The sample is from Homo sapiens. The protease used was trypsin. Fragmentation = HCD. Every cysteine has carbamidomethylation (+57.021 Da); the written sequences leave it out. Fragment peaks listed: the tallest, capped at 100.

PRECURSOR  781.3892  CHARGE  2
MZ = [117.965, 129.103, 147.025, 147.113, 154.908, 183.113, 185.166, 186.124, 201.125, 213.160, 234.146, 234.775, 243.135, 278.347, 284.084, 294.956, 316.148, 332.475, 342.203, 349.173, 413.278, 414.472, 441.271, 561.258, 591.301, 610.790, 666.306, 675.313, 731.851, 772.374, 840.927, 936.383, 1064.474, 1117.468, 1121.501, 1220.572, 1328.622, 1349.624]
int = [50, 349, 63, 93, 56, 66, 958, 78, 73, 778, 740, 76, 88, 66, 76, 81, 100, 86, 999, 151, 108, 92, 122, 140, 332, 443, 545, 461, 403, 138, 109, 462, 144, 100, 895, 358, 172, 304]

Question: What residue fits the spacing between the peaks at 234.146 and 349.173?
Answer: The gap amounts to 115.027; the matching residue is aspartate (D) at residue mass 115.027.

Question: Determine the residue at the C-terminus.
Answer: Lysine, i.e. K.

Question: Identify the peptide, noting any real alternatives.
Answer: {"VIEVGKN(deam)DDLEDSK": 0.99}

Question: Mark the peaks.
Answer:
b3: 342.203
a2: 185.166
y10: 1121.501
b2: 213.160
y2: 234.146
y12-H2O²⁺: 666.306
y8: 936.383
y12²⁺: 675.313
y11²⁺: 610.790
y13²⁺: 731.851
y11: 1220.572
y1-H2O: 129.103
y5: 591.301
y12: 1349.624
b12: 1328.622
y3: 349.173
y9: 1064.474
y10²⁺: 561.258
precursor-H2O²⁺: 772.374
b4: 441.271
a4: 413.278
y1: 147.113
internal IE: 243.135
internal GK: 186.124